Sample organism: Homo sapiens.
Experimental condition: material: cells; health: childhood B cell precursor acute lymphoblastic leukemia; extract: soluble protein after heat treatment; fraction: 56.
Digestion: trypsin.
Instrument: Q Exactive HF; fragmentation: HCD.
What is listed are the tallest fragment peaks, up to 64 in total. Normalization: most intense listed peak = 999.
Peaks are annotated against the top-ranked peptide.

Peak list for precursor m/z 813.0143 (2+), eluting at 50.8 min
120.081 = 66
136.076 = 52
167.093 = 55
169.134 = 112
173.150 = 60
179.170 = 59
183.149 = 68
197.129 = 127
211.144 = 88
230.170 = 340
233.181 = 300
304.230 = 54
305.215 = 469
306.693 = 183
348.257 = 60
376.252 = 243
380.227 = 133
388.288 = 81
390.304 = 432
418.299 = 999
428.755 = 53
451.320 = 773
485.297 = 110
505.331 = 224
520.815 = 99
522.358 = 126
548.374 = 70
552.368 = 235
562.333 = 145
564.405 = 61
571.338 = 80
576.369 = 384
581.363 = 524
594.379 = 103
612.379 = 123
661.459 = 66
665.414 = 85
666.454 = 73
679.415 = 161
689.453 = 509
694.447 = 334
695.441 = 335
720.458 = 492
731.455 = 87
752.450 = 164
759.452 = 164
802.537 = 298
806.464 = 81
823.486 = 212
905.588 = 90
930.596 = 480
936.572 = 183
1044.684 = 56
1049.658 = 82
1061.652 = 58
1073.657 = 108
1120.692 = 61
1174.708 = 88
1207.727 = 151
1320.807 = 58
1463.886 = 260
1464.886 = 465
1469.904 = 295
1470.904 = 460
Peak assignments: y1 +K(tmtpro) = 451.32; y2 +T = 552.37; y4 +QE(me) = 823.49; y5 +L = 936.57; y6 +L = 1049.66; y7 +A = 1120.69; y8 +S = 1207.73; b1 +(tmtpro)-L = 418.30; b2 +S = 505.33; b3 +A = 576.37; b4 +L = 689.45; b5 +L = 802.54; b6 +Q = 930.60; b7 +E(me) = 1073.66; b8 +T = 1174.71; y4-NH3 = 806.46; a1 = 390.30; a3 = 548.37; a4 = 661.46; cleaved tag = 305.22
Peptide: (tmtpro)-LSALLQE(me)TK(tmtpro)
Chance of being right: 90%
Mods: a TMTpro tag on the N-terminus, methylation on E7 and a TMTpro tag on K9
Theoretical neutral mass: 1624.0057 Da
Error: +5.2 ppm
Matched intensity: 45%
Cleavages seen: 8 of 8
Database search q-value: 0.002
Protein match: General vesicular transport factor p115 (USO1, O60763)
Organism: Homo sapiens
Precursor neutral mass: 1624.014 Da